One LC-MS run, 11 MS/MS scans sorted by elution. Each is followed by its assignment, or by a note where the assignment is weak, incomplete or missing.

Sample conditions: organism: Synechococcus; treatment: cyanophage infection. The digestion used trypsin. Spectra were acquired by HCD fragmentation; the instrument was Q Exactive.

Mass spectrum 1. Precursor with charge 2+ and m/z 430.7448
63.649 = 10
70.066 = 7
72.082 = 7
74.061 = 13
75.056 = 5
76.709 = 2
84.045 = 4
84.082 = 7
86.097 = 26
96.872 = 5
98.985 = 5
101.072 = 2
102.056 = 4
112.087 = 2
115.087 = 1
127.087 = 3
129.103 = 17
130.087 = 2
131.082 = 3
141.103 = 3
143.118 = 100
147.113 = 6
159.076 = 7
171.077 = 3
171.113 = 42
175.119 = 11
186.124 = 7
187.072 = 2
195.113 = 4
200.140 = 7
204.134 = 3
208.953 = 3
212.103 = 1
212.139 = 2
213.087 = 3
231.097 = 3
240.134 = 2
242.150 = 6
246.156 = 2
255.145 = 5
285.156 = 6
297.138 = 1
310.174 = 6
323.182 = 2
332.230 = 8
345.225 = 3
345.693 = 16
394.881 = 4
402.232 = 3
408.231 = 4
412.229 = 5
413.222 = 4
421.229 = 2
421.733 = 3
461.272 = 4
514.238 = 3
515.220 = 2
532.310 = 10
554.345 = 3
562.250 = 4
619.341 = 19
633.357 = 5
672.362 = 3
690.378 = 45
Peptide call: GIASAEK[Carbamidomethyl]K
Reliability: fair, 75%
Alternatives: another sequence or form, speculative, 25%
Peak identities:
84.05,immonium E-H2O
84.08,immonium K-NH3
86.10,immonium L/I
102.06,immonium E
129.10,y1-H2O
130.09,y1-NH3
131.08,internal-AS-CO
143.12,a2
147.11,y1
159.08,internal-AS
171.11,b2
242.15,b3
310.17,y5^2
332.23,y2
345.69,y6^2
402.23,y7^2
461.27,y3
532.31,y4
619.34,y5
672.36,y6-H2O
690.38,y6

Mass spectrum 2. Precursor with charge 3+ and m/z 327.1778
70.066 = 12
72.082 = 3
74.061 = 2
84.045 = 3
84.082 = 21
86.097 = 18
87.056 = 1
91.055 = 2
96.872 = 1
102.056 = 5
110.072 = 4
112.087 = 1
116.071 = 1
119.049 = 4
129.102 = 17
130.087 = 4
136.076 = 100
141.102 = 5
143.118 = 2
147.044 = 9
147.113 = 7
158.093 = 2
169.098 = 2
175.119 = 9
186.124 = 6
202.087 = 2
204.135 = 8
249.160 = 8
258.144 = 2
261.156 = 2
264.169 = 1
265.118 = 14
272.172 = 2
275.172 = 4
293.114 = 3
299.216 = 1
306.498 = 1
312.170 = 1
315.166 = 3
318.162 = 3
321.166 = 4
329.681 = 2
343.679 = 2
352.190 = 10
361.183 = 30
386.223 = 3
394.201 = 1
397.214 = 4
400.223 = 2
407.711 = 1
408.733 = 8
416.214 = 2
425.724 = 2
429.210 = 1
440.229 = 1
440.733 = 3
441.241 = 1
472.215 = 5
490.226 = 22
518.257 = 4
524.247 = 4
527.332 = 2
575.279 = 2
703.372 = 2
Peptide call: YIK[Carbamidomethyl]NEAGK
Reliability: tentative, 55%
Alternatives: YIKNE[Carbamidomethyl]AGK, speculative, 15%; another sequence or form, speculative, 30%
Peak identities (best match):
74.06,y1^2
84.05,immonium E-H2O
84.08,immonium K-NH3
86.10,immonium L/I
87.06,immonium N
102.06,immonium E
129.10,y1-H2O
130.09,y1-NH3
136.08,immonium Y
147.11,y1
186.12,y2-H2O
204.14,y2
249.16,a2
258.14,y3-NH3
275.17,y3
343.68,y6-NH3^2
352.19,y6^2
400.22,y7-NH3^2
408.73,y7^2
429.21,internal-K[Carbamidomethyl]NE
518.26,y5
703.37,y6

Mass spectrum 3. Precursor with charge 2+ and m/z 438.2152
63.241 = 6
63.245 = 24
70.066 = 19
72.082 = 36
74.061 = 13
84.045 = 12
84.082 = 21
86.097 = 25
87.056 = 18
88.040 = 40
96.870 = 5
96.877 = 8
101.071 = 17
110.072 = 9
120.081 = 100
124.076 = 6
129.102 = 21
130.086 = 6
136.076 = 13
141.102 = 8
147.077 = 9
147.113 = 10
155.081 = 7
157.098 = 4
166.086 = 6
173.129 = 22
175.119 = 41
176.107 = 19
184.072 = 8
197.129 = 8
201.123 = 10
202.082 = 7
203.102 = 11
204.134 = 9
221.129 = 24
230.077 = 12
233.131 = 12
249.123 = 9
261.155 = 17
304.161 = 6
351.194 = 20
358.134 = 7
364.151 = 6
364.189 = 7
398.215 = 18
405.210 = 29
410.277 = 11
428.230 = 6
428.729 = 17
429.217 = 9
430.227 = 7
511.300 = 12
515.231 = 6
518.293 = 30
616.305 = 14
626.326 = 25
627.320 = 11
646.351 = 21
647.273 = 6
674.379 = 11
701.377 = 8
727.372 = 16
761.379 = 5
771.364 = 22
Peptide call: NDQLTER
Reliability: firm, 99%
Mods: none | Backbone bonds with an ion: 6 of 6
Peak identities:
74.06,immonium T
84.05,immonium E-H2O
86.10,immonium L/I
87.06,a1
88.04,immonium D
101.07,immonium Q
175.12,y1
202.08,a2
230.08,b2
304.16,y2
358.13,b3
405.21,y3
518.29,y4
646.35,y5
761.38,y6

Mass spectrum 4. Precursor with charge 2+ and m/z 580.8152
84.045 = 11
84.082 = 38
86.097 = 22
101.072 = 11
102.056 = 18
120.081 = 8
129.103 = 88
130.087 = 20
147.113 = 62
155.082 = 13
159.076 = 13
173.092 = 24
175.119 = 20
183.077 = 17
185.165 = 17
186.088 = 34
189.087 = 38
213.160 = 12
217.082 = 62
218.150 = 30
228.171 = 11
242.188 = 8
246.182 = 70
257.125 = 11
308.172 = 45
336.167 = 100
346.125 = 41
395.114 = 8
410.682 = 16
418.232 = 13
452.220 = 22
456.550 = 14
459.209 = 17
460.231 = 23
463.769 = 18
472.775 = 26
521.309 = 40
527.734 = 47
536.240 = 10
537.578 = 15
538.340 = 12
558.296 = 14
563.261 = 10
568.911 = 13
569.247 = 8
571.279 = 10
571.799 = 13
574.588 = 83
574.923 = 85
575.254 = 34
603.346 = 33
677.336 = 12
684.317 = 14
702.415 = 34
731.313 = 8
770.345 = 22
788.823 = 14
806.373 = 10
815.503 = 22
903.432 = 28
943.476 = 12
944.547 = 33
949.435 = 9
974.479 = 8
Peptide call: SEELVK[Carbamidomethyl]AEAK
Reliability: good, 90%
Mods: carbamidomethylation on K6 | Backbone bonds with an ion: 7 of 9
Peak identities:
84.05,immonium E-H2O
84.08,immonium K-NH3
86.10,immonium L/I
102.06,immonium E
129.10,y1-H2O
130.09,y1-NH3
147.11,y1
189.09,a2
217.08,b2
218.15,y2
346.13,b3
418.23,y4
459.21,b4
463.77,y8-H2O^2
472.78,y8^2
603.35,y5
702.42,y6
815.50,y7
943.48,b8
944.55,y8

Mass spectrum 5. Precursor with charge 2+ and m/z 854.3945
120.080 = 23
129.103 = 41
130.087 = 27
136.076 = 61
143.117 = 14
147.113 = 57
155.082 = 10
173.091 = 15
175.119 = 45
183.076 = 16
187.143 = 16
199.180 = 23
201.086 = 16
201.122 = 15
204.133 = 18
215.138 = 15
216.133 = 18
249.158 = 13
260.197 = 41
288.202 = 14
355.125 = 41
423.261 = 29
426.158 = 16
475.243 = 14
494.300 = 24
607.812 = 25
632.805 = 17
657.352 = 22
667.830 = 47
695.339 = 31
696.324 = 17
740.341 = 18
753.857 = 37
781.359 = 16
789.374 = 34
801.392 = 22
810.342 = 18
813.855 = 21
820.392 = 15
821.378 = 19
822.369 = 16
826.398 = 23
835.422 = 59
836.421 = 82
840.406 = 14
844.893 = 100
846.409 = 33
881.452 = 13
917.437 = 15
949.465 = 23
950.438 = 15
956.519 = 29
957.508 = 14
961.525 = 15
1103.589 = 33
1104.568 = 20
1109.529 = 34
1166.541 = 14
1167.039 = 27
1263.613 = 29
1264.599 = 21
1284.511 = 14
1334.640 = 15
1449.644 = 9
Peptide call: EAGDAC[Carbamidomethyl]FNK[Carboxymethyl]YAYLK
Reliability: tentative, 40%
Alternatives: another sequence or form, tentative, 60%
Peak identities:
120.08,immonium F
129.10,y1-H2O
130.09,y1-NH3
136.08,immonium Y
147.11,y1
173.09,a2
183.08,b2-H2O
201.09,b2
260.20,y2
355.13,b4-H2O
423.26,y3
426.16,b5-H2O
494.30,y4
632.81,y9^2
657.35,y5
781.36,y13-NH3^2
957.51,y7
1104.57,y8
1264.60,y9

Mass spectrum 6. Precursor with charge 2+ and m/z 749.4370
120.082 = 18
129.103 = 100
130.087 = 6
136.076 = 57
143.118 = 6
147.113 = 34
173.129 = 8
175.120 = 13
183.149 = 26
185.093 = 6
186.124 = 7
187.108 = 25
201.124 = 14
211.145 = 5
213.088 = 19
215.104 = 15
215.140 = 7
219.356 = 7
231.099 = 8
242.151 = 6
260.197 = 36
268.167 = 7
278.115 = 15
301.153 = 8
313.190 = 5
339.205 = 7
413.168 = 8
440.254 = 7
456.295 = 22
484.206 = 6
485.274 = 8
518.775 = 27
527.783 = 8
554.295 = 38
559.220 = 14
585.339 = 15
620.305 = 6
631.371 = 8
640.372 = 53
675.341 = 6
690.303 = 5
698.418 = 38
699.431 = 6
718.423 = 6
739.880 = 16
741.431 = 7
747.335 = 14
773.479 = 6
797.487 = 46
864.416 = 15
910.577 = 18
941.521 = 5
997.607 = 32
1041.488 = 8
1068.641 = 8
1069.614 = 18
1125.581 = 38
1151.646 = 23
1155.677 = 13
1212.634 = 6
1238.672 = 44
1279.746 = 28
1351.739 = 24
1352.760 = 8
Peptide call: VSIRPD[Carbamidomethyl]EISAILK
Reliability: fair, 65%
Alternatives: VSIRPDE[Carbamidomethyl]ISAILK, speculative, 5%; another sequence or form, speculative, 30%
Peak identities (best match):
129.10,y1-H2O
130.09,y1-NH3
147.11,y1
187.11,b2
260.20,y2
456.30,b4
518.78,b9-H2O^2
527.78,b9^2
554.30,b10-H2O^2
773.48,y7
1125.58,b10
1238.67,b11
1351.74,b12

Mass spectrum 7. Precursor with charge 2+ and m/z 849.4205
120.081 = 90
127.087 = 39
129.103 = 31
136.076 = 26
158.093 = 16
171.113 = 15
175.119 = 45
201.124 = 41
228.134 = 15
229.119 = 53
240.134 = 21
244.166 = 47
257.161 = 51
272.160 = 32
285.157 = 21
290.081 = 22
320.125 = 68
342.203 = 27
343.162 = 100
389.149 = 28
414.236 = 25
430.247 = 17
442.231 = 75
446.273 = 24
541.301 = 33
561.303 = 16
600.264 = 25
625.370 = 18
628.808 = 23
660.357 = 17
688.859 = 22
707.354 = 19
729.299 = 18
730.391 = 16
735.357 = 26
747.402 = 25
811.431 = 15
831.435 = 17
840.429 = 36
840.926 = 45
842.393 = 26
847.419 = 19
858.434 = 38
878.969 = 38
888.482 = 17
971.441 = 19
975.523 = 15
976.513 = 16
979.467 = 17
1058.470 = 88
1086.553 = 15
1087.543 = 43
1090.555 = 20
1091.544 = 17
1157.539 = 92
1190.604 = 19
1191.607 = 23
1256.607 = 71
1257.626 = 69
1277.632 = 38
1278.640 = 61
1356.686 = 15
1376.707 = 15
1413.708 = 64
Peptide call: DLNVVVSELEAC[Carbamidomethyl]H[Carbamidomethyl]R
Reliability: fair, 70%
Alternatives: another sequence or form, speculative, 30%
Peak identities:
158.09,y1-NH3
175.12,y1
201.12,a2
229.12,b2
343.16,b3
414.24,a4
442.23,b4
541.30,b5
600.26,y4
628.81,y10^2
735.36,y12^2
842.39,y6
971.44,y7
1058.47,y8
1157.54,y9
1256.61,y10

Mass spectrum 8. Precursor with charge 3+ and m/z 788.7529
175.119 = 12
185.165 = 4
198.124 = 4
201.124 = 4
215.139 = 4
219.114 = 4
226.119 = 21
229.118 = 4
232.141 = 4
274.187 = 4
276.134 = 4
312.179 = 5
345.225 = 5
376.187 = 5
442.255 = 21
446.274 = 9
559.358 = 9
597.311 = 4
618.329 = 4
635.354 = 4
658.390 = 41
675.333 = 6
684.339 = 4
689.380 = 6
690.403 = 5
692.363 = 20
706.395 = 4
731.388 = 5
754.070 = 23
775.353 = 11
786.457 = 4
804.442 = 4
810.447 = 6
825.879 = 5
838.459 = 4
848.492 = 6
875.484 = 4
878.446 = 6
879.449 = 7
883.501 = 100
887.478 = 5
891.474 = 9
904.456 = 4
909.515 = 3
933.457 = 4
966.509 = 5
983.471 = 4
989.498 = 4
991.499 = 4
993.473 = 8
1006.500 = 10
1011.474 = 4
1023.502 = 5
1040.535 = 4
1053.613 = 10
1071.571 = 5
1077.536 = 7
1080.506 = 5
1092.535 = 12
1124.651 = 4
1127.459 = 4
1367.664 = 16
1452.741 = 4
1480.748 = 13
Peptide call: TSPVLHN[Deamidated]GEGVFAGLPQPLTATR selected as M+1
Reliability: good, 90%
Mods: deamidation on N7 | Backbone bonds with an ion: 10 of 22
Peak identities:
175.12,y1
198.12,internal-PQ-CO
215.14,internal-LT
219.11,internal-FA
226.12,internal-PQ
276.13,internal-FAG
442.26,y8^2
635.35,b6
658.39,y6
675.33,b14-H2O^2
684.34,b14^2
786.46,y7
883.50,y8
993.47,b10
1053.61,y10
1092.54,b11
1124.65,y11
1367.66,b14
1480.75,b15

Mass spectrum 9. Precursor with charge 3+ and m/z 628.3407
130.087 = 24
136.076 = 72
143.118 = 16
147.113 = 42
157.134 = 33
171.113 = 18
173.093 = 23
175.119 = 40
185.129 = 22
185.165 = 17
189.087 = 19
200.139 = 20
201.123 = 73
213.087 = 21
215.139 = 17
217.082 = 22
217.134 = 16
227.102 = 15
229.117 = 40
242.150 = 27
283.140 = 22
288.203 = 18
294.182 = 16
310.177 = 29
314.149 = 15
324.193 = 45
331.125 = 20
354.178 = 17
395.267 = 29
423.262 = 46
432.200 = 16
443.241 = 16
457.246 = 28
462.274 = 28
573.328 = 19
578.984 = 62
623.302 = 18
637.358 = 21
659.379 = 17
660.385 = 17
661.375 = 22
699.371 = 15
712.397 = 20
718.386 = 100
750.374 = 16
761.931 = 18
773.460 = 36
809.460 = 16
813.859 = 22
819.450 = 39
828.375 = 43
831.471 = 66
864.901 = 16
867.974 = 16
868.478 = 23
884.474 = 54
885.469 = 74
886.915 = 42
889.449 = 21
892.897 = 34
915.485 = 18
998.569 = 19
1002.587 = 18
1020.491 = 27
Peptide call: FPDVINIHHSFLPAFK selected as M+1
Reliability: good, 90%
Mods: none | Backbone bonds with an ion: 8 of 15
Peak identities:
130.09,y1-NH3
147.11,y1
217.13,a2
294.18,y2
462.27,y4
578.98,y15^3
712.40,y12^2
761.93,y13^2
809.46,y7
819.45,y14^2
867.97,y15^2
868.48,y15^2 M+1

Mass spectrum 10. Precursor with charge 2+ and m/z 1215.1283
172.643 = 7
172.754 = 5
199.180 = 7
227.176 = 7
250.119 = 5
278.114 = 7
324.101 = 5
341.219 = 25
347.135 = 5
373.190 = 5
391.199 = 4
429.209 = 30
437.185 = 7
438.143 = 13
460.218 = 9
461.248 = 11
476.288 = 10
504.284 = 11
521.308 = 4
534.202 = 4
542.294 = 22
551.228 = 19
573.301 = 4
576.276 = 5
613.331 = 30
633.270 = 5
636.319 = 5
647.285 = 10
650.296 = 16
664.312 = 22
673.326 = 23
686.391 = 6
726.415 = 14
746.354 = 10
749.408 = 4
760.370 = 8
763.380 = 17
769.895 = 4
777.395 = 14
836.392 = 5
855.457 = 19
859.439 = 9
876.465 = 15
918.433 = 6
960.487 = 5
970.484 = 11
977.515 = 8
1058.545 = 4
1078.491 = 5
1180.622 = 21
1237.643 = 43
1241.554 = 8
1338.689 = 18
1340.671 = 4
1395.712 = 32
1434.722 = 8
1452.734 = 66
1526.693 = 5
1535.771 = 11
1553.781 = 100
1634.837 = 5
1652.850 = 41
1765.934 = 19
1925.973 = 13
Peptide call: LINYC[Carbamidomethyl]LVTGGTGPLDELAIN[Ammonia-loss]GQK
Reliability: tentative, 60%
Alternatives: LINYC[Carbamidomethyl]LVTGGTGPLDELAINGQ[Ammonia-loss]K, speculative, 15%; another sequence or form, speculative, 25%
Peak identities (best match):
199.18,a2
227.18,b2
250.12,internal-NY-CO
278.11,internal-NY
324.10,internal-YC[Carbamidomethyl]
341.22,b3
373.19,internal-C[Carbamidomethyl]LV
391.20,internal-INY
429.21,y4
437.19,internal-YC[Carbamidomethyl]L
438.14,internal-NYC[Carbamidomethyl]
476.29,a4
504.28,b4
542.29,y5
551.23,internal-INYC[Carbamidomethyl]
613.33,y6
636.32,a5
647.29,b5-NH3
664.31,b5
726.42,y7
760.37,b6-NH3
777.40,b6
855.46,y8
859.44,b7-NH3
876.47,b7
960.49,b8-NH3
970.48,y9
977.52,b8
1180.62,y11
1237.64,y12
1338.69,y13
1395.71,y14
1434.72,y15-H2O
1452.73,y15
1535.77,y16-H2O
1553.78,y16
1634.84,y17-H2O
1652.85,y17
1765.93,y18
1925.97,y19

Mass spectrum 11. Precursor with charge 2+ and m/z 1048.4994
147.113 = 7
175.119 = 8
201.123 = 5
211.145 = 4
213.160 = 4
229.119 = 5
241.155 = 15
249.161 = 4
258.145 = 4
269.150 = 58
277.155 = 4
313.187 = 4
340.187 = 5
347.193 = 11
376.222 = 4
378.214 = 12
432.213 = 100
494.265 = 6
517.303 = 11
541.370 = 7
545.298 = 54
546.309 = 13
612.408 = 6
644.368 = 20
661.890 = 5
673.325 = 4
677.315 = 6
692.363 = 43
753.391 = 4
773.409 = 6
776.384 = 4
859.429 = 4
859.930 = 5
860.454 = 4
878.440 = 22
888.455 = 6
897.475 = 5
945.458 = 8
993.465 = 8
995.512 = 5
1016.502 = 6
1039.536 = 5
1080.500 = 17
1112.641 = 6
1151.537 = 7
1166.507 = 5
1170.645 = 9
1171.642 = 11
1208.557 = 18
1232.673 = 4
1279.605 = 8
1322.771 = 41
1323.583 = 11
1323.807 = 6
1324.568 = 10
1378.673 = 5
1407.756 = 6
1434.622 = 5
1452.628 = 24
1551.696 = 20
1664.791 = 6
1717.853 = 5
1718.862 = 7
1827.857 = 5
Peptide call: [Delta:H(2)C(2)]-IEYIVEDGASDWPTFAEK
Reliability: good, 90%
Mods: an acetaldehyde adduct on the N-terminus | Backbone bonds with an ion: 14 of 17
Peak identities:
147.11,y1
201.12,internal-VE-CO
213.16,internal-IV
229.12,internal-VE
241.16,a2
249.16,internal-YI-CO
258.15,y2-H2O
269.15,b2
277.16,internal-YI
347.19,y3
376.22,internal-YIV
432.21,b3
494.27,y4
517.30,a4
545.30,b4
644.37,b5
692.36,y6
773.41,b6
878.44,y7
945.46,b8
993.47,y8
1016.50,b9
1080.50,y9
1151.54,y10
1208.56,y11
1323.58,y12
1434.62,y13-H2O
1452.63,y13
1551.70,y14
1664.79,y15
1827.86,y16